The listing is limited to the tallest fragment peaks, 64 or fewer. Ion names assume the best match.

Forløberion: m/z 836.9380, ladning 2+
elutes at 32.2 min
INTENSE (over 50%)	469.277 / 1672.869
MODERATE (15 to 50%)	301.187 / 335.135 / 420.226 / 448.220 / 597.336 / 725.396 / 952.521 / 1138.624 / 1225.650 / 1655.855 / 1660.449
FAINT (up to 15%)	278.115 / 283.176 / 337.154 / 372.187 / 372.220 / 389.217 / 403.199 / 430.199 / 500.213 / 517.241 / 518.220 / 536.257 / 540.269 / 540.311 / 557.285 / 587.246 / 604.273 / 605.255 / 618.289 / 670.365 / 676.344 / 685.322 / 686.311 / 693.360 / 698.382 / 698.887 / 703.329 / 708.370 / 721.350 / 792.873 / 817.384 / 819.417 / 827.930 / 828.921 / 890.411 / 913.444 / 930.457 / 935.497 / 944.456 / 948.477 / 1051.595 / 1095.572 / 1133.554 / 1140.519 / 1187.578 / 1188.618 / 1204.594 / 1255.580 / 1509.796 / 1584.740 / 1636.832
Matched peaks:
b2: 278.12
y3-H2O: 283.18
y3: 301.19
b3: 335.14
int(NGLS): 372.19
y4: 372.22
a4: 420.23
b4: 448.22
y5: 469.28
b5-H2O: 517.24
b5-NH3: 518.22
y6: 540.31
y7: 597.34
b6-H2O: 604.27
b6-NH3: 605.26
a7: 693.36
y15++: 698.38
y15++ isotope: 698.89
y8-NH3: 708.37
b7: 721.35
y8: 725.40
b8-H2O: 817.38
precursor-H2O++: 827.93
b9-H2O: 930.46
y10-NH3: 935.50
b9: 948.48
y10: 952.52
y11: 1051.60
b11: 1133.55
y12: 1138.62
b12-NH3: 1187.58
b12: 1204.59
y13: 1225.65
y16: 1509.80
precursor: 1672.87
Candidate sequences:
* YNGLSSVNIQGAPAPGK, 99%
Modifications: none
Mass error: +2.0 ppm
Explained intensity: 76%
Cleavages seen: 13 of 16
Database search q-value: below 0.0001
From protein: Efflux pump membrane transporter (acrB2, A0A0H3C4R5)
Protein's organism: Caulobacter vibrioides
Residues the ladder does not order: N8-I9, P15-K17
Likely interfering peptide: KPYNDFGVTVEGQYGEENFRR/3 at m/z 835.73, with b3 389.22, b5 618.29, y10 1255.58, y13 1584.74

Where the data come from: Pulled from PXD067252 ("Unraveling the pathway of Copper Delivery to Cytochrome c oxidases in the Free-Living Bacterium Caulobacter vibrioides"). The sample originates from Caulobacter vibrioides NA1000. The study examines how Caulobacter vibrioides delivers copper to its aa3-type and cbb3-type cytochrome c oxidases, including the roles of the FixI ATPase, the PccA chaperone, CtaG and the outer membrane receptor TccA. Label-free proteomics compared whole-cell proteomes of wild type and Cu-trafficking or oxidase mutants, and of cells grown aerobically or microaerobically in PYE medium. Digestion: trypsin. Measured on timsTOF Pro.